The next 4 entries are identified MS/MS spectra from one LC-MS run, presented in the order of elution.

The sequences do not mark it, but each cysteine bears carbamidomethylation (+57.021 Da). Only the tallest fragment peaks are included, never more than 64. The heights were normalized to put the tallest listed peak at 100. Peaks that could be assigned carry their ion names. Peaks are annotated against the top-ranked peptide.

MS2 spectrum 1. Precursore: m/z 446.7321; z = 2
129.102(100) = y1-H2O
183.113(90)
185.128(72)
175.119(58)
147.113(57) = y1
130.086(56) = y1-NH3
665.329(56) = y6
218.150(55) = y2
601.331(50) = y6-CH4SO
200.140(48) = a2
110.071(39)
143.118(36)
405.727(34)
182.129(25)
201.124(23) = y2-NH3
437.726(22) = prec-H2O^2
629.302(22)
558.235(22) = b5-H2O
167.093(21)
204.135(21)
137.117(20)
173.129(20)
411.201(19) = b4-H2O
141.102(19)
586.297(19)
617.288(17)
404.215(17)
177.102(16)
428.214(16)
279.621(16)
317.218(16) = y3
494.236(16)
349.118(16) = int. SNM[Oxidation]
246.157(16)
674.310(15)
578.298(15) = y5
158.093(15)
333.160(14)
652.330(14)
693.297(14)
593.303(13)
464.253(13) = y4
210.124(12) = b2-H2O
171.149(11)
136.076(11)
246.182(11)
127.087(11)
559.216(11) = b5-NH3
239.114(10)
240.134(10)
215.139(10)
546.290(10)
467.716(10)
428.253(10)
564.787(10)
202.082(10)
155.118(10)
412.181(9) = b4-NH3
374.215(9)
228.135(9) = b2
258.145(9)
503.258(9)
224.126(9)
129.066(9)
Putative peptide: QVSNM[Oxidation]VAK
Match confidence: very strong
Molecular formula: C36H65N11O13S
Explained intensity: 41%
Protein: DNA-dependent protein kinase catalytic subunit (PRKDC, P78527)

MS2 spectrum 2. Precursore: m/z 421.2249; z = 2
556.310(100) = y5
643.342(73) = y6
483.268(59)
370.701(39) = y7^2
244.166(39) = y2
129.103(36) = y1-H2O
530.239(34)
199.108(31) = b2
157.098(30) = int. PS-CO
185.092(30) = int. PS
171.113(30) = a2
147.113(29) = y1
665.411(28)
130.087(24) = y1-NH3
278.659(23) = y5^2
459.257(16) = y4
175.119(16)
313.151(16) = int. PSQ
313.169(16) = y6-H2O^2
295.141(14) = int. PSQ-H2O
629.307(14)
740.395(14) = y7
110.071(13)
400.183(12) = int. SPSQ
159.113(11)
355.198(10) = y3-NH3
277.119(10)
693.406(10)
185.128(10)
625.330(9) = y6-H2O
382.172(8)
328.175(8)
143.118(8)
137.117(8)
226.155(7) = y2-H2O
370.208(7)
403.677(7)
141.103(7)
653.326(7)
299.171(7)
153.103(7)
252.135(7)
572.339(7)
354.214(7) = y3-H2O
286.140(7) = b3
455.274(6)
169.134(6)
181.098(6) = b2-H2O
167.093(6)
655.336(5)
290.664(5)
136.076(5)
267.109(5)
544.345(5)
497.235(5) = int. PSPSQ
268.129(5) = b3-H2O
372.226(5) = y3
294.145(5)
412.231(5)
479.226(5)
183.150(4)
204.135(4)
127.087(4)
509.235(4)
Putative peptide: TPSPSQPK
Match confidence: very strong
Molecular formula: C36H60N10O13
Explained intensity: 63%
Protein: Sister chromatid cohesion protein PDS5 homolog B (PDS5B, Q9NTI5)

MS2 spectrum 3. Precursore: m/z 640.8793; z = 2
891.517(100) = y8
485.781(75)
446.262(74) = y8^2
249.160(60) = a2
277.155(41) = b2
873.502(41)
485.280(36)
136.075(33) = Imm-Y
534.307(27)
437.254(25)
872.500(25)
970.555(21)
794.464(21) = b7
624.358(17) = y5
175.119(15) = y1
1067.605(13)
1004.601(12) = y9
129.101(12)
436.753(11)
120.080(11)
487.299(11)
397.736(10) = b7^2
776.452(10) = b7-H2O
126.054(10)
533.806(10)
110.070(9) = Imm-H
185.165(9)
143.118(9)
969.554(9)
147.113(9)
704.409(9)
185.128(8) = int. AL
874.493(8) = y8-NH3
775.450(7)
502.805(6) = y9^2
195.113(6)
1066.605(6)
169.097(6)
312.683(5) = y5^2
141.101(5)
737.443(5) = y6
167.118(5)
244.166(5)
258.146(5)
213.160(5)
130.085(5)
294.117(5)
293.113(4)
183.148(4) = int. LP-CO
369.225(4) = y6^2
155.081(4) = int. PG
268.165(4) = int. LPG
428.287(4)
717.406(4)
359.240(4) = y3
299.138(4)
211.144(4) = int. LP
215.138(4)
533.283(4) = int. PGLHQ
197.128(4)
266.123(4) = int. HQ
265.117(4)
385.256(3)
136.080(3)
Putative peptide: LYLPGLHQALR
Match confidence: very strong
Molecular formula: C60H97N17O14
Explained intensity: 50%
Protein: Apolipoprotein B receptor (APOBR, Q0VD83)

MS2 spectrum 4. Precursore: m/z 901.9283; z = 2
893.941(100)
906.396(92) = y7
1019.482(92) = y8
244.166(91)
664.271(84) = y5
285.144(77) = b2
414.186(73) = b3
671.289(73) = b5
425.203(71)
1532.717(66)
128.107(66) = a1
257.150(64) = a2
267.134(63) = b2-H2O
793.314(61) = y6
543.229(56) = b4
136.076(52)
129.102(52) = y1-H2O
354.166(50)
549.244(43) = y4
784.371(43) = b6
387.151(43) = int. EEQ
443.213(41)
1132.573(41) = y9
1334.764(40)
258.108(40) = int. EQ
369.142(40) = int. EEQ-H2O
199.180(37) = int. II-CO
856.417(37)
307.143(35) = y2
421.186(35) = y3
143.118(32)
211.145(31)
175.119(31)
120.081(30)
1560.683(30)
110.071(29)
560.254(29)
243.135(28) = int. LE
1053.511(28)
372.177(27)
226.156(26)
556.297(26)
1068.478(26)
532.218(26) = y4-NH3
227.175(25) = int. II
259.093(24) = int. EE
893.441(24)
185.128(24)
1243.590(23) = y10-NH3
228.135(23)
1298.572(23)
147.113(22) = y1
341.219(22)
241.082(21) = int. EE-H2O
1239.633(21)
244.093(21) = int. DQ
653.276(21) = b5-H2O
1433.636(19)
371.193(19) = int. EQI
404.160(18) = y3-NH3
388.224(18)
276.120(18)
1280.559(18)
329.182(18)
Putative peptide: [Acetyl]-LEEEQIILEDQNCK
Match confidence: very strong
Molecular formula: C75H123N19O30S
Explained intensity: 56%
Protein: Myosin-9 (MYH9, P35579)

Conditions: The material is from Homo sapiens. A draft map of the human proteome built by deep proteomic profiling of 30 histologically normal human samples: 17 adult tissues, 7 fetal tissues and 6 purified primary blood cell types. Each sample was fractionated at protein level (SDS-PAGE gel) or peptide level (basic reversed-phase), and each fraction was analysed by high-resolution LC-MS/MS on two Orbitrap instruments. The sample: clinical group: histologically normal; time: adult; material: B cells; extract: SDS-PAGE gel protein fractionation; method: gel fractionation, LTQ Orbitrap Elite; fraction: 03. Protein cleavage by trypsin. Which fragmentation method? HCD.